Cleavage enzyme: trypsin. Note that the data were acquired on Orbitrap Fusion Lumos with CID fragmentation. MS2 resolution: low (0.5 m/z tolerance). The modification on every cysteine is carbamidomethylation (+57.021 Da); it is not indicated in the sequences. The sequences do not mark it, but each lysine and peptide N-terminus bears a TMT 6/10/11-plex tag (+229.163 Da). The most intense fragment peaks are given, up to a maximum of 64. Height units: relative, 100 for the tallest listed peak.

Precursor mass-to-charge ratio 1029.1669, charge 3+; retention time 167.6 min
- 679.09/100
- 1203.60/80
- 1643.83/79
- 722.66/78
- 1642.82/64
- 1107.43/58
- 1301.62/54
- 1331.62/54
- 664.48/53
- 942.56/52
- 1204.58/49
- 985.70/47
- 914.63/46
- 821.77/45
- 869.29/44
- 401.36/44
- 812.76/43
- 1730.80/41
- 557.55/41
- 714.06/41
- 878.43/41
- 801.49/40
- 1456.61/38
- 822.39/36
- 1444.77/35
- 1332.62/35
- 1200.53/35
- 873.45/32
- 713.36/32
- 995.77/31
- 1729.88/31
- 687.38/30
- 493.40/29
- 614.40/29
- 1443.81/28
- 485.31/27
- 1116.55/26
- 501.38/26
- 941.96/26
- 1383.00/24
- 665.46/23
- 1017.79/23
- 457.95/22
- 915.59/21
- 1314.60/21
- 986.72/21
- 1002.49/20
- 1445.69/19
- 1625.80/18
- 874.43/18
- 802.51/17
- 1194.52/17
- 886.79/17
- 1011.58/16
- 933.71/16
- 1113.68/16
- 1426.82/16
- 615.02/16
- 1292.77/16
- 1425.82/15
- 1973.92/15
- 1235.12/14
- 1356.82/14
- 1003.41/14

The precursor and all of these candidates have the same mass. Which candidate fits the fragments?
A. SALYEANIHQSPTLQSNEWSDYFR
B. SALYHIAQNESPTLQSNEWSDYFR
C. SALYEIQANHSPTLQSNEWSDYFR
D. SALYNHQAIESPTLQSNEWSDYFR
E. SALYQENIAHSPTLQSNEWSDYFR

(B)

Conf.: near certain
Assigned peaks:
401.36 b5^2
457.95 b6^2
485.31 y3
493.40 b7^2
501.38 b3
557.55 b8^2
614.40 b9^2
664.48 b4
665.46 b4 isotope
679.09 b10^2
687.38 y5
722.66 b11^2
801.49 b5
802.51 b5 isotope
821.77 b13^2 or y13^2
869.29 b14-H2O^2
873.45 y6
874.43 y6 isotope
878.43 b14^2
914.63 b6
915.59 b6 isotope
941.96 b15^2
985.70 b16^2 or b7
1002.49 y7
1003.41 y7 isotope
1107.43 b18^2
1113.68 b8
1116.55 y8
1200.53 b19^2
1203.60 y9
1204.58 y9 isotope
1301.62 b21^2
1314.60 y10-NH3
1331.62 y10
1332.62 y10 isotope
1356.82 b10
1383.00 b22^2
1425.82 b11-H2O
1426.82 b11-NH3 or y11-H2O
1443.81 b11
1444.77 y11
1445.69 y11 isotope
1456.61 b23^2
1625.80 y13-NH3
1642.82 y13
1643.83 y13 isotope
1729.88 y14